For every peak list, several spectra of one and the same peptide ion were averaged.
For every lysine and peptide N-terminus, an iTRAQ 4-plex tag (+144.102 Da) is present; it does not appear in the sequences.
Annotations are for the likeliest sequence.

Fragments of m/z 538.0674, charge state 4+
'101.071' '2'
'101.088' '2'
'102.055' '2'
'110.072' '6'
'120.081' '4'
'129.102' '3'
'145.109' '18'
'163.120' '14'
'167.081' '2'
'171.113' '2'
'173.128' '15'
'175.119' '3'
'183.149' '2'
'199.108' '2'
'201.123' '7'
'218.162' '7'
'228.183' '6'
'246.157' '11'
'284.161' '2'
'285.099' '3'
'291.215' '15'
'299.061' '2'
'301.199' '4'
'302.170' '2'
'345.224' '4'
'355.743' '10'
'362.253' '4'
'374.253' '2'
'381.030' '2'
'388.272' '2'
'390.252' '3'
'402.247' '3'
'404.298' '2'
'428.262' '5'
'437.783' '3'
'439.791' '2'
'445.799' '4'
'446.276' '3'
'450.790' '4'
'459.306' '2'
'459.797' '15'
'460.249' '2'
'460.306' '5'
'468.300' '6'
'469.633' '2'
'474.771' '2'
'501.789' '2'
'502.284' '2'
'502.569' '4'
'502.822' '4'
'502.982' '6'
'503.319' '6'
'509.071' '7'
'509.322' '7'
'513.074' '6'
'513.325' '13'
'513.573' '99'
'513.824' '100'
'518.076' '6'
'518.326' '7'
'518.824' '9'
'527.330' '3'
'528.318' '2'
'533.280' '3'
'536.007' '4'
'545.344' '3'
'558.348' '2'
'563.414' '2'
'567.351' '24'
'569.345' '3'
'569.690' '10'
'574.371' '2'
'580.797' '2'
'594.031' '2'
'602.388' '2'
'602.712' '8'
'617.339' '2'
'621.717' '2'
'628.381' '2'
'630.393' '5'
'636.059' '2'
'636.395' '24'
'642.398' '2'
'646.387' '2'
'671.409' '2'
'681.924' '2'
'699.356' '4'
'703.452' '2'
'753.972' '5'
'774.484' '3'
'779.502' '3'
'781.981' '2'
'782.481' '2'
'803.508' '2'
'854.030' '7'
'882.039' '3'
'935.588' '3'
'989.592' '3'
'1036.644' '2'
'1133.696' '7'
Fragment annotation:
* 513.824 = prec-H3PO4++++ M+1
* 513.573 = prec-H3PO4++++
* 567.351 = y8-H3PO4++
* 145.109 = intact tag
* 291.215 = y1
* 459.797 = b6++
* 246.157 = b1
* 355.743 = y3++
* 518.824 = y7-H3PO4++
* 854.030 = y12-H3PO4++
* 1133.696 = y8-H3PO4
* 218.162 = a1
* 468.300 = y6-H3PO4++
* 753.972 = y10-H3PO4++
* 428.262 = b3-H2O
* 460.306 = b6++ M+1
* 345.224 = b2
* 450.790 = b6-H2O++
* 120.081 = F immonium
* 527.330 = b4-H2O
* 779.502 = y4-H3PO4
* 446.276 = b3
* 935.588 = y6-H3PO4
* 545.344 = b4
* 390.252 = y4-H3PO4++
* 574.371 = internal TVTK
* 1036.644 = y7-H3PO4
* 803.508 = y11-H3PO4++
* 703.452 = y9-H3PO4++
* 302.170 = internal TVT
* 563.414 = y2
* 646.387 = b5
* 528.318 = internal KPTG
* 284.161 = internal TVT-H2O
* 671.409 = b11-H3PO4++
* 439.791 = y5-H3PO4++
* 628.381 = b5-H2O
Matches:
1) TVTVTKPTGVS(+79.97)FKK [firm, 99%]
Modified residues: phosphorylation on S11 | Chemical formula: C84[13C]12H166N21[15N]4O27P | Theoretical neutral mass: 2148.2407 Da | Bond coverage: 9 of 13 | Taxon: Mus musculus

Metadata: This sample is of Mus musculus origin. Precursor fragmentation: HCD.